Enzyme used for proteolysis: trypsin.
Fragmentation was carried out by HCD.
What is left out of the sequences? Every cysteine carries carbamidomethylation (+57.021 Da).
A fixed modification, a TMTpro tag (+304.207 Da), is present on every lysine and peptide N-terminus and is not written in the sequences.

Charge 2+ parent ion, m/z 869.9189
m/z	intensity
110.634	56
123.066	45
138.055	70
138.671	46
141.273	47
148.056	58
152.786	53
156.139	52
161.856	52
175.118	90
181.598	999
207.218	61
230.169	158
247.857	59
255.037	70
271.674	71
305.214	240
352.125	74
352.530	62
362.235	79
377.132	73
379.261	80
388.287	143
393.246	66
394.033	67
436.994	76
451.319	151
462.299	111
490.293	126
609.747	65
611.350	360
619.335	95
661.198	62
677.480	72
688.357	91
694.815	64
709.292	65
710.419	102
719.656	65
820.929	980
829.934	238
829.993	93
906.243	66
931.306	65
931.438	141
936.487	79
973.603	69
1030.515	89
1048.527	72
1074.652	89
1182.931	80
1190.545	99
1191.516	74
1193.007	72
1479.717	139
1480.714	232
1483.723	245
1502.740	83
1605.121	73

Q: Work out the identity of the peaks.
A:
y1+	451.319
y2+	611.350
y3+	710.419
b1+	362.235
b2+	490.293
b3+	619.335
b4-H3PO4+	688.357
b6-H3PO4+	931.438
b7-H3PO4+	1030.515
b8-H3PO4+	1190.545
a2+	462.299
parent-H3PO4++	820.929
whole tag	305.214

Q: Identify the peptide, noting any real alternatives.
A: GQES[+79.9663]NEVCK
Conf.: almost certain, 99%